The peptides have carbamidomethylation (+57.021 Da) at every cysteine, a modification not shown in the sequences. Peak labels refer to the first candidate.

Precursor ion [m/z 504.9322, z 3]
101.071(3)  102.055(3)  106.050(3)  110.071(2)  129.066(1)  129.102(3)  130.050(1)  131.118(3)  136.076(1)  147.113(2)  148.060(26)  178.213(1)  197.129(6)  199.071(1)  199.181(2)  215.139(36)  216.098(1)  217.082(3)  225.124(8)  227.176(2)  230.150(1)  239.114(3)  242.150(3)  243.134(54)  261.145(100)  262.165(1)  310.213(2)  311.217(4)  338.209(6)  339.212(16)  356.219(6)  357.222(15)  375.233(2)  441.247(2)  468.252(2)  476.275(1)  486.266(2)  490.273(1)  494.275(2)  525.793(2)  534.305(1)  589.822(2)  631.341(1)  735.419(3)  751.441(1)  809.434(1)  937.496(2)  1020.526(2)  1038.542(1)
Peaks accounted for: no assignments
Call: no peptide assigned
Neutral mass: 1511.775 Da

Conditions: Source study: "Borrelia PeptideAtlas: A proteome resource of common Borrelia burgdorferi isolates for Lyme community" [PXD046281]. Sample source (organism): Borreliella burgdorferi. Recorded for this sample: run type: fraction series; strain: B31-5A4; extract: total proteome, high pH reversed-phase fractionation; fraction: fraction 3.